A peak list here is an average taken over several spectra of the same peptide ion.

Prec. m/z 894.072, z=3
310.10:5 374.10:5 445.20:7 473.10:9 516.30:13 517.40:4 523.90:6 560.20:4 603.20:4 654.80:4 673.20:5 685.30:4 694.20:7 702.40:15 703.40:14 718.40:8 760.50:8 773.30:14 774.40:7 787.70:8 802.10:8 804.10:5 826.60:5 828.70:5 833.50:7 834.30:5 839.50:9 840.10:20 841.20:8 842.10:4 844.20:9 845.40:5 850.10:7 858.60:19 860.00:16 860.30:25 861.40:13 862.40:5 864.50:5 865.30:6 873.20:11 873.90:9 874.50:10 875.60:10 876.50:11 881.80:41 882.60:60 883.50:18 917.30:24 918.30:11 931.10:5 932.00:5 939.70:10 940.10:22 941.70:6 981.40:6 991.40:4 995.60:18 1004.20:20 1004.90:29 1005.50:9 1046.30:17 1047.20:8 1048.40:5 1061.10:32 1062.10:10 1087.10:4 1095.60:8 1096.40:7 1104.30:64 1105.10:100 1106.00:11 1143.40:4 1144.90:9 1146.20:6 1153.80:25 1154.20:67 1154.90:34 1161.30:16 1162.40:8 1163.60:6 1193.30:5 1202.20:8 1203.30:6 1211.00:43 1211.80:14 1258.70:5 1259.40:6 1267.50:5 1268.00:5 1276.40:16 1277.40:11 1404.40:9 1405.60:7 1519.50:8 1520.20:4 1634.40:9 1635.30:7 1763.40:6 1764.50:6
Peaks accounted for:
516.30 y(4)+
773.30 y(6)+ +AW
860.30 y(7)+ +S
1046.30 y(8)+ +W
1763.40 y(14)+
882.60 y(14)++
940.10 y(15)++ +D
1004.90 y(16)++ +E
1061.10 y(17)++ +I
1104.30 y(18)++ +S
1154.20 y(19)++ +V
1211.00 y(20)++ +I
374.10 b(3)+ +YPI
473.10 b(4)+ +V
560.20 b(5)+ +S
673.20 b(6)+ +I
802.10 b(7)+ +E
917.30 b(8)+ +D
1634.40 b(14)+
1202.20 b(20)++
1267.50 b(21)++ +M
873.20 y(14)-H2O++
1144.90 y(19)-H2O++
1161.30 y(9)+ or b(10)+
1276.40 y(10)+ or b(11)+
1404.40 y(11)+ or b(12)+
517.40 y(4)+ 13C
774.40 y(6)+ 13C
861.40 y(7)+ 13C
918.30 b(8)+ 13C
1047.20 y(8)+ 13C
1635.30 b(14)+ 13C
1764.50 y(14)+ 13C
Candidate: YPIVSIEDPFDQDDWSAWTHMK
Chance of being right: 99%
Close rivals: -
Modified residues: none
Molecular formula: C123H170N28O38S
Intensity explained: 45%
Backbone bonds with an ion: 13 of 21
Order not shown by the fragments: Y1-P2, P9-D14, A17-W18, T19-H20

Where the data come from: The biological source of the sample is Schizosaccharomyces pombe. Fragmented using CID. Fragment m/z values are accurate only to about 0.5.